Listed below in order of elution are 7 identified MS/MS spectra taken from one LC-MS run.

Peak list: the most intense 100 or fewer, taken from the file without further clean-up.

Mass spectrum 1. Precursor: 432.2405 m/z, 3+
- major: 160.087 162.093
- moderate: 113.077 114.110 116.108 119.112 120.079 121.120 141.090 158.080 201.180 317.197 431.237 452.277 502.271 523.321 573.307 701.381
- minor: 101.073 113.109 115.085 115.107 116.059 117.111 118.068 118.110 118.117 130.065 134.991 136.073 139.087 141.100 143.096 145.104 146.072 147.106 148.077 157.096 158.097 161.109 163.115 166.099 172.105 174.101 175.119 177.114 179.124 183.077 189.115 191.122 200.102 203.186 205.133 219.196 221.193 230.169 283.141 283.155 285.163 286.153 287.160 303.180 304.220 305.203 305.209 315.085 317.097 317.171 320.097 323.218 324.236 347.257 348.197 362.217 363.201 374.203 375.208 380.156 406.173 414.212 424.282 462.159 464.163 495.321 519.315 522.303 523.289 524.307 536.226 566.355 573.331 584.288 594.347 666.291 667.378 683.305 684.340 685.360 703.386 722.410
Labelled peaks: 175.119 y1+ +R | 303.180 y2+ +Q | 502.271 y4+ +AQ | 573.307 y5+ +A | 287.160 y5++ | 701.381 y6+ +Q | 452.277 b1+ +[+304.2054]-F | 523.321 b2+ +A | 594.347 b3+ +A | 722.410 b4+ +Q | 286.153 y2-NH3+ | 414.212 y3-NH3+ | 684.340 y6-NH3+ | 424.282 a1+ | 495.321 a2+ | 566.355 a3+ | 305.209 intact tag | 113.109 reporter | 114.110 reporter | 115.107 reporter | 116.108 reporter | 117.111 reporter | 118.110 reporter | 118.117 reporter | 119.112 reporter | 121.120 reporter
Best match: [+304.2054]-FAAQAAQQR
Probability: 0.99
Cleavages seen: 7 of 8

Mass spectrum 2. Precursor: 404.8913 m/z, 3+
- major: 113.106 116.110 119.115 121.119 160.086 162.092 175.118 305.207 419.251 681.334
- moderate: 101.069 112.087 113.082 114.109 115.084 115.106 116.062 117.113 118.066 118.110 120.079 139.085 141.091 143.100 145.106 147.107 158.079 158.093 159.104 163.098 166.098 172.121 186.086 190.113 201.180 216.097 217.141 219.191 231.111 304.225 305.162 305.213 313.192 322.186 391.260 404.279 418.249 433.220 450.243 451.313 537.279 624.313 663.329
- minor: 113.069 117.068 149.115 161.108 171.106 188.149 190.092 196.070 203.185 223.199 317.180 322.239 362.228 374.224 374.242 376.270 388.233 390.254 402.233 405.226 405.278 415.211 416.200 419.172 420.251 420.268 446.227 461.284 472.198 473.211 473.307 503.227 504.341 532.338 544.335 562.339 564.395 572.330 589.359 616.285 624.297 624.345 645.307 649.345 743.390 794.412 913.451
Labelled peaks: 175.118 y1+ +R | 322.186 y2+ +F | 450.243 y3+ +Q | 537.279 y4+ +S | 624.313 y5+ +S | 681.334 y6+ +G | 794.412 y7+ +L | 419.251 b1+ +[+304.2054]-N | 532.338 b2+ +L | 589.359 b3+ +G | 158.093 y1-NH3+ | 305.162 y2-NH3+ | 433.220 y3-NH3+ | 663.329 y6-H2O+ | 572.330 b3-NH3+ | 391.260 a1+ | 504.341 a2+ | 101.069 Q immonium | 112.087 R-NH3 immonium | 305.213 intact tag | 113.106 reporter | 114.109 reporter | 115.106 reporter | 116.110 reporter | 117.113 reporter | 118.110 reporter | 119.115 reporter | 121.119 reporter | 420.251 b1+ M+1
Best match: [+304.2054]-NLGSSQFR
Probability: 0.99
Cleavages seen: 7 of 7

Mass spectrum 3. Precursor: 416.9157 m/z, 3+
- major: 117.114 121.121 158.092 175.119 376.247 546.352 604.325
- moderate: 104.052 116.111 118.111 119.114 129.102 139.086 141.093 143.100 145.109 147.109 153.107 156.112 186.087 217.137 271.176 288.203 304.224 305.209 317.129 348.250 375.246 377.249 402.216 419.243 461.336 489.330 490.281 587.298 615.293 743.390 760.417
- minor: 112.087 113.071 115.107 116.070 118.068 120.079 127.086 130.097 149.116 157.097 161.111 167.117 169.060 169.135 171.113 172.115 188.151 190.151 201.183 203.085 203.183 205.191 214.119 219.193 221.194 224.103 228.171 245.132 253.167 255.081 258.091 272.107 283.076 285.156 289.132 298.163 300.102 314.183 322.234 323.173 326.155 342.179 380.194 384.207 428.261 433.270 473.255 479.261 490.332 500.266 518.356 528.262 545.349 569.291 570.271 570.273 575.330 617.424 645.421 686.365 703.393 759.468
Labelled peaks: 175.119 y1+ +R | 288.203 y2+ +L | 419.243 y3+ +M | 490.281 y4+ +A | 604.325 y5+ +N | 703.393 y6+ +V | 760.417 y7+ +G | 376.247 b1+ +[+304.2054]-A | 489.330 b2+ +L | 546.352 b3+ +G | 645.421 b4+ +V | 759.468 b5+ +N | 158.092 y1-NH3+ | 271.176 y2-NH3+ | 402.216 y3-NH3+ | 473.255 y4-NH3+ | 587.298 y5-NH3+ | 686.365 y6-NH3+ | 743.390 y7-NH3+ | 348.250 a1+ | 461.336 a2+ | 518.356 a3+ | 617.424 a4+ | 129.102 int GV-CO | 157.097 int GV | 171.113 int LG | 186.087 int NA | 203.085 int AM | 214.119 int VN | 217.137 int ML-CO | 245.132 int ML | 285.156 int VNA | 317.129 int NAM | 342.179 int GVNA | 104.052 M immonium | 112.087 R-NH3 immonium | 115.107 reporter | 116.111 reporter | 117.114 reporter | 118.111 reporter | 119.114 reporter | 121.121 reporter | 377.249 b1+ M+1 | 490.332 b2+ M+1
Best match: [+304.2054]-ALGVNAMLR
Probability: 0.99
Cleavages seen: 8 of 8

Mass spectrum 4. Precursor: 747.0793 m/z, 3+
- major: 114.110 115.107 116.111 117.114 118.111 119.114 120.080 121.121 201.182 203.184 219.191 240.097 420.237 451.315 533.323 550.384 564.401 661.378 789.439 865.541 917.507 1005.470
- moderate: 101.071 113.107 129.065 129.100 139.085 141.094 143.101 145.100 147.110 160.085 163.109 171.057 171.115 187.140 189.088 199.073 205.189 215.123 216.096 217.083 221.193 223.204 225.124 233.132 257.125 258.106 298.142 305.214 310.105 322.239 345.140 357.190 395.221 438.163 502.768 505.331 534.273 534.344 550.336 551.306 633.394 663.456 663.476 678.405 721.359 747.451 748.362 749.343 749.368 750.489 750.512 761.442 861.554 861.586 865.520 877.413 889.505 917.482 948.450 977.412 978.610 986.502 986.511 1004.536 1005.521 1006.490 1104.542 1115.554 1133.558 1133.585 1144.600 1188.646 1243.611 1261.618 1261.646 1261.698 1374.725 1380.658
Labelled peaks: 451.315 y1+ +K[+304.2054] | 564.401 y2+ +L | 663.476 y3+ +V | 750.512 y4+ +S | 865.520 y5+ +D | 978.610 y6+ +L | 420.237 b1+ +[+304.2054]-D | 533.323 b2+ +L | 661.378 b3+ +Q | 789.439 b4+ +Q | 917.507 b5+ +Q | 1004.536 b6+ +S | 1133.585 b7+ +E | 1261.646 b8+ +Q | 1374.725 b9+ +L | 986.511 b6-H2O+ | 1115.554 b7-H2O+ | 1243.611 b8-H2O+ | 505.331 a2+ | 633.394 a3+ | 761.442 a4+ | 889.505 a5+ | 189.088 int SE-CO | 199.073 int SE-H2O | 216.096 int QS | 217.083 int SE | 240.097 int EQ-H2O | 257.125 int QQ | 258.106 int EQ | 345.140 int QSE | 101.071 Q immonium | 305.214 intact tag | 113.107 reporter | 114.110 reporter | 115.107 reporter | 116.111 reporter | 117.114 reporter | 118.111 reporter | 119.114 reporter | 121.121 reporter
Best match: [+304.2054]-DLQQQSEQLDSVLK[+304.2054]
Probability: 0.99
Cleavages seen: 13 of 13

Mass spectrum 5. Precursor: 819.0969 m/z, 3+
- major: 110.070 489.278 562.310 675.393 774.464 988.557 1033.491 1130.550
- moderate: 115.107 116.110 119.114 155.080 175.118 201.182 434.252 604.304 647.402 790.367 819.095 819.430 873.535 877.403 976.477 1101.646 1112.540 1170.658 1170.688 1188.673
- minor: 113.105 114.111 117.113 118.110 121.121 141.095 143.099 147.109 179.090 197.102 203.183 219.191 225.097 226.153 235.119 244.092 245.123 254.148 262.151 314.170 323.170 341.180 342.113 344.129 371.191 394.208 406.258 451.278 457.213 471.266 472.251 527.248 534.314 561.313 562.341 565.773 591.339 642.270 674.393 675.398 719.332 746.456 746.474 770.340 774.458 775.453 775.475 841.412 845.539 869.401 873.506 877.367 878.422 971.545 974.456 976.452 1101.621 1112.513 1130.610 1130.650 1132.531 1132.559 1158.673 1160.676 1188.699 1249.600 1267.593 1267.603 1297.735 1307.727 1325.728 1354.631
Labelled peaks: 175.118 y1+ +R | 262.151 y2+ +S | 489.278 y4+ +QV | 604.304 y5+ +D | 719.332 y6+ +D | 790.367 y7+ +A | 877.403 y8+ +S | 976.477 y9+ +V | 1033.491 y10+ +G | 1130.550 y11+ +P | 565.773 y11++ | 1267.603 y12+ +H | 1354.631 y13+ +S | 841.412 y16++ +VDL | 434.252 b1+ +[+304.2054]-E | 562.310 b2+ +Q | 675.393 b3+ +I | 774.464 b4+ +V | 873.535 b5+ +V | 988.557 b6+ +D | 1101.646 b7+ +L | 1188.673 b8+ +S | 1325.728 b9+ +H | 245.123 y2-NH3+ | 471.266 y4-H2O+ | 472.251 y4-NH3+ | 1112.540 y11-H2O+ | 1249.600 y12-H2O+ | 971.545 b6-NH3+ | 1170.658 b8-H2O+ | 1307.727 b9-H2O+ | 1132.559 b19-NH3++ | 406.258 a1+ | 534.314 a2+ | 647.402 a3+ | 746.474 a4+ | 845.539 a5+ | 1160.676 a8+ | 1297.735 a9+ | 819.095 prec+++ | 155.080 int PG | 197.102 int SH-CO | 225.097 int SH | 235.119 int HP | 244.092 int DQ | 254.148 int PGV | 314.170 int VVD | 341.180 int PGVS | 527.248 int PGVSAD | 110.070 H immonium | 113.105 reporter | 114.111 reporter | 115.107 reporter | 116.110 reporter | 117.113 reporter | 118.110 reporter | 119.114 reporter | 121.121 reporter | 819.430 prec+++ M+1
Best match: [+304.2054]-EQIVVDLSHPGVSADDQVSR
Probability: 0.99
Cleavages seen: 18 of 19

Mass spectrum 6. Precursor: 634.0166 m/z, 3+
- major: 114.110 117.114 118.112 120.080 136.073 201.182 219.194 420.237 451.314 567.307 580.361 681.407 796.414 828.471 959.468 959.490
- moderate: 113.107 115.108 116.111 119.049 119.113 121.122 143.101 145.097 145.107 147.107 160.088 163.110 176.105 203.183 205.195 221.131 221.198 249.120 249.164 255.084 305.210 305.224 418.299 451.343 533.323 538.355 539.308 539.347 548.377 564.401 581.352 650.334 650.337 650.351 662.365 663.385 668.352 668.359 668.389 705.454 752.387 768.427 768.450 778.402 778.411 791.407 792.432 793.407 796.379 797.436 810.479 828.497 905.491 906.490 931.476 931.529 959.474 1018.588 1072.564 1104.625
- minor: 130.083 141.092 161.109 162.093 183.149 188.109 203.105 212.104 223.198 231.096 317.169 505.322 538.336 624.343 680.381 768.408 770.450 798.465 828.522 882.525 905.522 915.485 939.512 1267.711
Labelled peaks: 451.314 y1+ +K[+304.2054] | 580.361 y2+ +E | 681.407 y3+ +T | 828.471 y4+ +F | 1104.625 y6+ +YI | 420.237 b1+ +[+304.2054]-D | 567.307 b2+ +F | 668.359 b3+ +T | 796.414 b4+ +Q | 959.474 b5+ +Y | 1072.564 b6+ +I | 663.385 y3-H2O+ | 810.479 y4-H2O+ | 650.351 b3-H2O+ | 778.402 b4-H2O+ | 539.308 a2+ | 931.476 a5+ | 231.096 int TE | 136.073 Y immonium | 305.210 intact tag | 113.107 reporter | 114.110 reporter | 115.108 reporter | 116.111 reporter | 117.114 reporter | 118.112 reporter | 119.113 reporter | 121.122 reporter
Best match: [+304.2054]-DFTQYIFTEK[+304.2054]
Probability: 0.99
Cleavages seen: 9 of 9

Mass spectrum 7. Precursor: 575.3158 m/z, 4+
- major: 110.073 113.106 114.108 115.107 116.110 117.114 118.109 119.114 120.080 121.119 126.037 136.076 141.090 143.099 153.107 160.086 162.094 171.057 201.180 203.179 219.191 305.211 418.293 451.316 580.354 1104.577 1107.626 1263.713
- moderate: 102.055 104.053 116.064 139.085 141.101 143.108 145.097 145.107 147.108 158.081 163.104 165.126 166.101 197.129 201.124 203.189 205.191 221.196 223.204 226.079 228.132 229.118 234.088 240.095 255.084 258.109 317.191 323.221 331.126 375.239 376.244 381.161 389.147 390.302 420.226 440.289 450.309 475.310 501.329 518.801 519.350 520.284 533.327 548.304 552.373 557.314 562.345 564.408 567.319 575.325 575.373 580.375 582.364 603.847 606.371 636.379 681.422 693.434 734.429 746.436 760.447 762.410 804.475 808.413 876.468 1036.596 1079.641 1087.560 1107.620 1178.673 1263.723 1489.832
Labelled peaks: 451.316 y1+ +K[+304.2054] | 580.354 y2+ +E | 693.434 y3+ +L | 418.293 b1+ +[+304.2054]-L | 876.468 b5+ | 1104.577 b7+ +LD | 562.345 y2-H2O+ | 804.475 y4-NH3+ | 501.329 b2-H2O+ | 1087.560 b7-NH3+ | 390.302 a1+ | 389.147 int MEQ | 102.055 E immonium | 104.053 M immonium | 305.211 intact tag | 113.106 reporter | 114.108 reporter | 115.107 reporter | 116.110 reporter | 117.114 reporter | 118.109 reporter | 119.114 reporter | 121.119 reporter
Best match: [+304.2054]-LTNENLDLMEQLEK[+304.2054]
Probability: 0.99
Cleavages seen: 6 of 13

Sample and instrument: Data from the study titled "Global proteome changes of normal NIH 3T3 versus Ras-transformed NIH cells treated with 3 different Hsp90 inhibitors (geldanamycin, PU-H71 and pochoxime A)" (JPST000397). The sample is from Mus musculus. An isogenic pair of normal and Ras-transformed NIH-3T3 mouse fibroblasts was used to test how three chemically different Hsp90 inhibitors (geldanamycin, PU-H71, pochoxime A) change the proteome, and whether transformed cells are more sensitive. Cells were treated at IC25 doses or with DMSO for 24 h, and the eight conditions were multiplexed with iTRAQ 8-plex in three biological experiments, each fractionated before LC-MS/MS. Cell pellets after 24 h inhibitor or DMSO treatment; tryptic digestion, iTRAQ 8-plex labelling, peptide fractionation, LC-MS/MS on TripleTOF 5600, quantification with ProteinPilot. Experimental condition: material: cultured fibroblast cells; time: 24 h treatment; medium: DMEM with 10% fetal bovine serum; mixed in run: normal NIH-3T3 and Ras-transformed NIH-3T3 cells treated with vehicle (DMSO), geldanamycin, PU-H71 or pochoxime A. The peptides result from digestion with trypsin. Which instrument? TripleTOF 5600.